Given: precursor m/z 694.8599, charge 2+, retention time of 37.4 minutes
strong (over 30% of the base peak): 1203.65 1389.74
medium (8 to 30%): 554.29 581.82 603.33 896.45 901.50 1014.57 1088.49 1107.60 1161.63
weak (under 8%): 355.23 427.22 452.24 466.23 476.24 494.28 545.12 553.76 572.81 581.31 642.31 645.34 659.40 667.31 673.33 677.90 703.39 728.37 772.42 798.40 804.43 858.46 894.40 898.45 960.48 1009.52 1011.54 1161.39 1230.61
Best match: ANPPITHLGDEPK (very likely)
PTMs: none | Elemental formula: C61H97N17O20 | Monoisotopic mass: 1387.7096 Da | Mass error: -3.1 ppm | Bonds covered: 4 of 12 | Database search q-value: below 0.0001 | Residues the ladder does not order: A1-N2, T6-G9, D10-K13
What each peak is:
y8 896.45
b9 901.50
y9 1009.52
y11 1203.65

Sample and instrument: Organism of origin: Homo sapiens. Conditions of this sample: material: esophageal biopsy. Cleavage enzyme: trypsin. Instrument of acquisition: timsTOF Pro 2.